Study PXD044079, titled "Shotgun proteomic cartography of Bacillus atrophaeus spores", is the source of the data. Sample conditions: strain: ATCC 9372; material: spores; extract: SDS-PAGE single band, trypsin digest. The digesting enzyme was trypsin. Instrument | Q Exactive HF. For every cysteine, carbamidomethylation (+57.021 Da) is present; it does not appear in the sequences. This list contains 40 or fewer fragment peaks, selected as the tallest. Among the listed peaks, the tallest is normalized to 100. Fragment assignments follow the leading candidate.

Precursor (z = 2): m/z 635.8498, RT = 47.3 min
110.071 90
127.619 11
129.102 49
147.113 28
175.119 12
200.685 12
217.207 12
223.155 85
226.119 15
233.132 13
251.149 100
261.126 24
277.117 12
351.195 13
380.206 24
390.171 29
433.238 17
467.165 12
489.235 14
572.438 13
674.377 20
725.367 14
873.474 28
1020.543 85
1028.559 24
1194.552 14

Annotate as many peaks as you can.
| m/z | ion |
|---|---|
| 147.113 | y1 +K |
| 433.238 | y4 +SQA |
| 674.377 | y7 +AGL |
| 873.474 | y9 +AQ |
| 1020.543 | y10 +F |
| 251.149 | b2 +HL |
| 725.367 | b7 |
| 129.102 | y1-H2O |
| 380.206 | b3-H2O |
| 223.155 | a2 |
| 110.071 | imm(H) |

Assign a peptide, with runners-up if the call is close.
HLFAQAGLSQAK [almost certain, 99%]

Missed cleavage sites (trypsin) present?
No.

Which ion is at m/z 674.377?
That peak, m/z 674.377, is y7: the last 7 residues (AGLSQAK), charge 1+.

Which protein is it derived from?
D-alanine--D-alanine ligase (ddl, A0ABM5M4P5), residues 141 to 152.